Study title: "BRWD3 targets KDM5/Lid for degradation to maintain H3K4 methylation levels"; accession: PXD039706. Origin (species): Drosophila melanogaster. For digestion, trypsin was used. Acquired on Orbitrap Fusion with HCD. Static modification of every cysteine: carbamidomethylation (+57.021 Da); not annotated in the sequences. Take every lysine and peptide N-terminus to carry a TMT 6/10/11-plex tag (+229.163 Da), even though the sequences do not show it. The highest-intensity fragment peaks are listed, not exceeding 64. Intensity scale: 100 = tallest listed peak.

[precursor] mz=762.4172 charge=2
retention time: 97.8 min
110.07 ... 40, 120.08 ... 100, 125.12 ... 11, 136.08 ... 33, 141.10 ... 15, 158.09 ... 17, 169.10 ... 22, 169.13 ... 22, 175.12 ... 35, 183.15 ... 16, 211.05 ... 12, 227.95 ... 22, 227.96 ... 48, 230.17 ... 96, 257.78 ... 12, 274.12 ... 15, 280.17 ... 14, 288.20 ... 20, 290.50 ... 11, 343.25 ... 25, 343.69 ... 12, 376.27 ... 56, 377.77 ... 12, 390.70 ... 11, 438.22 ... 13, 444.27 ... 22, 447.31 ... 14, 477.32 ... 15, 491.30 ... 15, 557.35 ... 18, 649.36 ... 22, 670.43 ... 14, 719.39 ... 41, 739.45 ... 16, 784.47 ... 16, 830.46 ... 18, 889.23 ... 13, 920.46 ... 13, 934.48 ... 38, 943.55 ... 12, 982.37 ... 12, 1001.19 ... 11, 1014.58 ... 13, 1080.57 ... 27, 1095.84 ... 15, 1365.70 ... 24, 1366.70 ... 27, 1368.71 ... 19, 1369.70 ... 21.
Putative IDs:
  VDLICLAGFMR, probability 0.99
Monoisotopic mass: 1522.8203 Da | Bonds covered: 7 of 10 | Observed mass: 1522.820 Da | Order not fixed by the main ion series: V1-D2, G8-M10
Assignments: 120.08: F immonium, 230.17: tag ion, 175.12: y(1), 1080.57: y(9), 444.27: b(2), 557.35: b(3), 830.46: b(5), 158.09: y(1)-NH3, 670.43: b(4), 1014.58: b(7), 943.55: b(6)